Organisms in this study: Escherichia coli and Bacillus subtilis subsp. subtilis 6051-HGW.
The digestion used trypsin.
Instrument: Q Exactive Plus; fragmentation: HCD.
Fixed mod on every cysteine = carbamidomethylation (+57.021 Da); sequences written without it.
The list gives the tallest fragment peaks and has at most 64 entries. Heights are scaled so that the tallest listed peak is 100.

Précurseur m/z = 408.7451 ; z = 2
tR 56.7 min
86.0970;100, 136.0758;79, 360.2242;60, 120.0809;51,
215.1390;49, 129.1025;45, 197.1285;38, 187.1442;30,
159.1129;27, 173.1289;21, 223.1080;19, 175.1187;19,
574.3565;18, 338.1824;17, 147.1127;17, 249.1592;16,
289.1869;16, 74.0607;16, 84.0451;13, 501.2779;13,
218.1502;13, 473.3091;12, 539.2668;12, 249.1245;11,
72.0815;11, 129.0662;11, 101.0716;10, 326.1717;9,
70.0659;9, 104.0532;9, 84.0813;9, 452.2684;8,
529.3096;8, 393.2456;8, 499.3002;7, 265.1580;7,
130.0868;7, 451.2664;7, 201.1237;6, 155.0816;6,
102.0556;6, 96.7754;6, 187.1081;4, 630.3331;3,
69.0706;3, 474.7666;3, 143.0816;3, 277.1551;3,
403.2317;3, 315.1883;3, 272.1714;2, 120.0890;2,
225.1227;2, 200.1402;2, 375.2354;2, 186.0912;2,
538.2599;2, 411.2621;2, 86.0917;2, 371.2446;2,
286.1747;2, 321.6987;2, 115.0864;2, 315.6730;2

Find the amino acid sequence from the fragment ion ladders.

Precursor: m/z 408.7451; charge: 2+; neutral mass: 815.476 Da.

y series, read from the C-terminus, starting from water plus a proton (19.018):
y1 147.1127: +128.0949 = K
y2 218.1502: +71.0375 = A
y3 289.1869: +71.0367 = A
y4 360.2242: +71.0373 = A
y5 473.3091: +113.0849 = L/I
y6 574.3565: +101.0474 = T
MH+ exceeds the last y ion by 242.13, corresponding to a gap that fits E + L/I, or K + N (order open)

From these steps alone: [242.13 Da]TLAAAK. Any L could be I.

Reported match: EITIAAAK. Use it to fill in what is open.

Gap 242.13 -> EI (242.127)
Whole peptide: calculated 815.475 Da, measured 815.476.

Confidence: 0.99
Peak identities: 74.0607 is immonium T | 84.0451 is immonium E-H2O | 84.0813 is immonium K-NH3 | 86.0970 is immonium L/I | 102.0556 is a1 | 129.1025 is y1-H2O | 130.0868 is y1-NH3 | 147.1127 is y1 | 200.1402 is y2-H2O | 201.1237 is y2-NH3 | 215.1390 is a2 | 218.1502 is y2 | 225.1227 is b2-H2O | 286.1747 is internal TIA | 289.1869 is y3 | 326.1717 is b3-H2O | 360.2242 is y4 | 473.3091 is y5 | 574.3565 is y6